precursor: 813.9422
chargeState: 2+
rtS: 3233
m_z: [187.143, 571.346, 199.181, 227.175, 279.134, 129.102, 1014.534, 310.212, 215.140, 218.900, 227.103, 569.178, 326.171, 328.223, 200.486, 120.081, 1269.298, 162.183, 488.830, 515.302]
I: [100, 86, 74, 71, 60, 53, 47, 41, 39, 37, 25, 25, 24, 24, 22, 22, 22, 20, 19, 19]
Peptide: LITIGDPNTMPEVVK
Confidence: 0.90
Other candidates: none in contention
Mods: none
Error: +0.0 ppm
Intensity explained: 70%
Cleavages seen: 4 of 14
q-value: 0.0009
Observed mass: 1625.870 Da
Stretches of unproven order: I4-D6, P7-M10, P11-K15
Assignments:
187.143	int(IT-CO)
571.346	y_5
199.181	a_2
227.175	b_2
129.102	y_1-H2O
1014.534	y_9
310.212	b_3-H2O
215.140	int(IT)
227.103	int(PE)
326.171	int(PEV)
328.223	b_3

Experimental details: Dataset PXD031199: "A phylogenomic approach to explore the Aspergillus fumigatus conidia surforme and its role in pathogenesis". Sample conditions: material: conidial surface peptides (trypsin shaving); medium: potato dextrose agar. The protease used was trypsin. Instrument: Q Exactive HF.